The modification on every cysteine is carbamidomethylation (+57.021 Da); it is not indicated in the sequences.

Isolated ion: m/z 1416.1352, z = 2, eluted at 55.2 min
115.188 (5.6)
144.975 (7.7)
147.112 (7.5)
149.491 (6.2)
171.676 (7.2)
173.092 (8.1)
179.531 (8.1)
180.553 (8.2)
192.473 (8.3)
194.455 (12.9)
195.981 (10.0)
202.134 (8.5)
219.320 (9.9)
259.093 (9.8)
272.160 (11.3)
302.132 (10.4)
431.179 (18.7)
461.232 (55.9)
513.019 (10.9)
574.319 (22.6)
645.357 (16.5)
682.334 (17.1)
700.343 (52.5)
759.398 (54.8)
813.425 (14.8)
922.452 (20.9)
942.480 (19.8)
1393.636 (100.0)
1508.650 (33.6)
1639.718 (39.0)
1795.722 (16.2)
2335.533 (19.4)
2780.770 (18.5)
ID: GIVTAEELESYMDPMNEYNALNEAK
Confidence: 99%
Modifications: none; Calculated mass: 2830.2677 Da; Error: -4.2 ppm; Protein: 45 kDa calcium-binding protein (SDF4, Q9BRK5); Taxon: Homo sapiens
Fragment ions: [(147.112, "y1"), (461.232, "y4"), (574.319, "y5"), (645.357, "y6"), (759.398, "y7"), (922.452, "y8"), (1393.636, "y12"), (1508.650, "y13"), (1639.718, "y14"), (700.343, "b7"), (813.425, "b8"), (942.480, "b9"), (682.334, "b7-H2O"), (173.092, "internal-TA"), (259.093, "internal-EE"), (272.160, "internal-VTA"), (302.132, "internal-TAE")]

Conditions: In terms of species, the sample is from Homo sapiens. Fragmentation was carried out by HCD.